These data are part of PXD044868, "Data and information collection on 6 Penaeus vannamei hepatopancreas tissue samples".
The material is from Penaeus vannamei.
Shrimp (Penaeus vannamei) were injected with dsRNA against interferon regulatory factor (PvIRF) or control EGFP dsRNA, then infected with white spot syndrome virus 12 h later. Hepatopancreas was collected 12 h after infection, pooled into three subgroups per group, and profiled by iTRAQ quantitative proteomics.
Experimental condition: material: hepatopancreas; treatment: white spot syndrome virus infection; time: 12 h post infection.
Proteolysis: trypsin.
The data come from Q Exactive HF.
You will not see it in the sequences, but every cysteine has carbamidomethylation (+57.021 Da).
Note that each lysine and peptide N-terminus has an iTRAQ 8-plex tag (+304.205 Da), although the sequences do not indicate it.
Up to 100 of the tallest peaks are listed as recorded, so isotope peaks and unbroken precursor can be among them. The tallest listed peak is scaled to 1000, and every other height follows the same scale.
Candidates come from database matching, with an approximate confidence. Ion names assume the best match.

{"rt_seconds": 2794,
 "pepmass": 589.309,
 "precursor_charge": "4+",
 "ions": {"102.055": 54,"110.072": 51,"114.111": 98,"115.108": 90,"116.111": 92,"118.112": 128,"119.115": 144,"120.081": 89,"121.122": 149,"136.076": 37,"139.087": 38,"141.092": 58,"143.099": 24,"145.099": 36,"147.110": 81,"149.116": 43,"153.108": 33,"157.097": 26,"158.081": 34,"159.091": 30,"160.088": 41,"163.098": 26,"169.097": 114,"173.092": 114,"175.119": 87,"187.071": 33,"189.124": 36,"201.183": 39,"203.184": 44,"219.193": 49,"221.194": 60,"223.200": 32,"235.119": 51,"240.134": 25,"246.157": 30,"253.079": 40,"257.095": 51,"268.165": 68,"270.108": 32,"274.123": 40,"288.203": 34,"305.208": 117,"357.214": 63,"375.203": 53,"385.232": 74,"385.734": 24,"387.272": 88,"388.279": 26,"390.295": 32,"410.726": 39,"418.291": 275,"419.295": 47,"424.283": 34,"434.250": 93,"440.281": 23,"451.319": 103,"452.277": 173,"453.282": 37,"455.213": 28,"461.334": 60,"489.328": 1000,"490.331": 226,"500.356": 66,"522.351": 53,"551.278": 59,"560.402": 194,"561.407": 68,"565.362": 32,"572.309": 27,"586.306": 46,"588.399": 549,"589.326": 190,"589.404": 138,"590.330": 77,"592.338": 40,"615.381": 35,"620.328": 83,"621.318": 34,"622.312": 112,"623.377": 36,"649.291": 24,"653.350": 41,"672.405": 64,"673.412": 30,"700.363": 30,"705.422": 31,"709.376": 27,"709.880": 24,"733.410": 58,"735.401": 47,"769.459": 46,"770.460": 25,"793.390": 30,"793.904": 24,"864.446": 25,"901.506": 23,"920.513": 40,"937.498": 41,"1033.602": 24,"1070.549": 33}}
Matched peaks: 175.119 y1 +R, 288.203 y2 +I, 387.272 y3 +V, 500.356 y4 +L, 615.381 y5 +D, 672.405 y6 +G, 769.459 y7 +P, 385.232 y7²⁺, 1070.549 y10 +DGE, 709.376 y13²⁺ +PHI, 452.277 b1 +F, 565.362 b2 +I, 937.498 b6, 586.306 b8²⁺ +PH, 700.363 b10²⁺ +ID, 793.390 b12²⁺ +GE, 424.283 a1, 102.055 imm E, 110.072 imm H, 114.111 tag reporter, 115.108 tag reporter, 116.111 tag reporter, 118.112 tag reporter, 119.115 tag reporter, 121.122 tag reporter, 385.734 y7²⁺ M+1, 453.282 b1 M+1, 673.412 y6 M+1, 709.880 y13²⁺ M+1, 770.460 y7 M+1
Top hit: FIGEGEPHIDGEPGDLVIR [99%]
Mods: only the fixed ones
Molecular formula: C98[13C]7H164N27[15N]O33
Monoisotopic mass: 2353.2221 Da
Taxon: Penaeus vannamei